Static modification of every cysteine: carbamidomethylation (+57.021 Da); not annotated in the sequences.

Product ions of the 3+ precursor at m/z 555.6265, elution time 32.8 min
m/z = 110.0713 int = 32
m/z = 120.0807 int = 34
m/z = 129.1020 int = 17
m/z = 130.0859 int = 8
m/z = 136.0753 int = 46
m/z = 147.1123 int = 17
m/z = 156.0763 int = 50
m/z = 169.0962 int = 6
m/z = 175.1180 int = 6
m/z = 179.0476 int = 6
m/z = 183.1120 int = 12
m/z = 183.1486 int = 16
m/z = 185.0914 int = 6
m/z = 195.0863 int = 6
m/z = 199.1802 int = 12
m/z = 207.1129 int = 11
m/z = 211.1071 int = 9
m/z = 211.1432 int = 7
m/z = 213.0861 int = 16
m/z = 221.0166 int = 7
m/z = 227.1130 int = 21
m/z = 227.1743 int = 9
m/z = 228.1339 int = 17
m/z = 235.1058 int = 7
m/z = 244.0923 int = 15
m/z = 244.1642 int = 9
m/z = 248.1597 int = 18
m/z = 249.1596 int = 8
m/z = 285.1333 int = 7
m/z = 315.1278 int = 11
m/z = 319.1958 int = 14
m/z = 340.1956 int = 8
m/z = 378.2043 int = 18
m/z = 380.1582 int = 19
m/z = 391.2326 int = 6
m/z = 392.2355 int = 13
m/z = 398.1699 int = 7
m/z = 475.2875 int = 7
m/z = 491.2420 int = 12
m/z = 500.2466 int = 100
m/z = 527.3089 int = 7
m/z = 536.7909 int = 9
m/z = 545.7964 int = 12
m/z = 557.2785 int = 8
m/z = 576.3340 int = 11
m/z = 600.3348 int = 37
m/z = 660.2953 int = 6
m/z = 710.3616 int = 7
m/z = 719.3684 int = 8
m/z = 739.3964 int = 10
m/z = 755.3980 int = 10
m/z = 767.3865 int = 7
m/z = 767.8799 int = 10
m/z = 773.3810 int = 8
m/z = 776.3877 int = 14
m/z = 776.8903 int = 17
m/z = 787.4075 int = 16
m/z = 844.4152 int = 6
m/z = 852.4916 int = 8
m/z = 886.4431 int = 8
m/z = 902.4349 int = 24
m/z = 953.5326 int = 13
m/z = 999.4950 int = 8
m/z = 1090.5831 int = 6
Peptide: INEAFHTLYTGVATK
Estimated confidence: 0.99
Modifications: none | Molecular formula: C76H117N19O23 | Monoisotopic mass: 1663.8570 Da | Error: +0.4 ppm | Intensity explained: 42% | Bonds covered: 11 of 14 | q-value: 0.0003 | Residues the ladder does not order: E3-F5, G11-V12
Matched peaks:
immonium Y 136.0753
immonium F 120.0807
immonium H 110.0713
int. TLY 378.2043
y2 248.1597
y14++ iso1 776.8903
y1 147.1123
y1-H2O 129.1020
b2 228.1339
y14++ 776.3877
y3 319.1958
y9 953.5326
y10++ 545.7964
y6 576.3340
int. NEA 315.1278
y7 739.3964
y14-NH3++ 767.8799
b2-NH3 211.1071
y10-H2O++ 536.7909
y13++ 719.3684
y8 852.4916
y1-NH3 130.0859
b5-H2O 557.2785
y5 475.2875
y14-H2O++ 767.3865
y13-H2O++ 710.3616
y10 1090.5831

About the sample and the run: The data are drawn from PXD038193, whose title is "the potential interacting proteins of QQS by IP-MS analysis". Material from Arabidopsis thaliana was analysed. Sample details: material: anthers; time: flower stage 12-15; genotype: wild type; extract: anti-FLAG immunoprecipitation. The peptides result from digestion with trypsin. Acquired on LTQ with HCD.